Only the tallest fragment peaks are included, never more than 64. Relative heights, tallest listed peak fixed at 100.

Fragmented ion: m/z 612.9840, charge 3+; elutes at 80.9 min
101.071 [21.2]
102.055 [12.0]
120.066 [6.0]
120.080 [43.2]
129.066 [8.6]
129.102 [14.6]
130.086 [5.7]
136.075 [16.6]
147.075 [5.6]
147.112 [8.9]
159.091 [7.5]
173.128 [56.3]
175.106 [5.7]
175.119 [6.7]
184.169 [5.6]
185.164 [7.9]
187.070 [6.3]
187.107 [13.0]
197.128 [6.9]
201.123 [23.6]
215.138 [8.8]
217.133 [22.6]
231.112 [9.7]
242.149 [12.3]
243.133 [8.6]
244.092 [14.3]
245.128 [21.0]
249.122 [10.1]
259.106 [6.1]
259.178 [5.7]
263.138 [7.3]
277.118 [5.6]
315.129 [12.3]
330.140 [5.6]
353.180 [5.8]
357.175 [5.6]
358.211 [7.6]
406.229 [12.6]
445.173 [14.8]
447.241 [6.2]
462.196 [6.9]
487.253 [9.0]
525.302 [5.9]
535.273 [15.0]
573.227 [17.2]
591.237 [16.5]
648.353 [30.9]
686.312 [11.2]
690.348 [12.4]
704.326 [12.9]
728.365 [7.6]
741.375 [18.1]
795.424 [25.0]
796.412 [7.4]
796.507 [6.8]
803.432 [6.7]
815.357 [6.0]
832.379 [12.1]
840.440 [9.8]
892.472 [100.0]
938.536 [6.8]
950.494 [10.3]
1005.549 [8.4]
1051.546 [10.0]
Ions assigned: y1+ +K 147.112 | y4+ +TSA 406.229 | y5+ +E 535.273 | y6+ +L 648.353 | y7+ +F 795.424 | y8+ +P 892.472 | y9+ +I 1005.549 | b2+ +EF 277.118 | b5+ +ADQ 591.237 | b6+ +L 704.326 | b7+ +Q 832.379 | y1-H2O+ 129.102 | y1-NH3+ 130.086 | y2-NH3+ 201.123 | b2-H2O+ 259.106 | b3-H2O+ 330.140 | b4-H2O+ 445.173 | b5-H2O+ 573.227 | b6-H2O+ 686.312 | b7-NH3+ 815.357 | a1+ 102.055 | a2+ 249.122 | int(AD) 187.070 | int(LE-CO) 215.138 | int(PF-CO) 217.133 | int(QL) 242.149 | int(LE) 243.133 | int(DQ) 244.092 | int(PF) 245.128 | int(ADQ) 315.129 | int(DQL) 357.175 | int(IPF) 358.211 | int(FADQ) 462.196 | int(PFLE) 487.253 | Imm-Q 101.071 | Imm-F 120.080
Candidate sequences:
* EFADQLQIPFLETSAK (confidence 99%)
Molecular formula: C84H129N19O27
Theoretical neutral mass: 1835.9305 Da
Precursor neutral mass: 1835.930 Da
Order not shown by the fragments: E1-F2, A3-Q5, T13-A15

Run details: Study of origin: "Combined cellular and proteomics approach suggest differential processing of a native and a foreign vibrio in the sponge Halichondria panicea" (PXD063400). Recorded for this sample: organism: Halichondria panicea; material: dissociated sponge cells. Proteins were subjected to digestion with trypsin. MS instrument: Q Exactive Plus | fragmentation: HCD.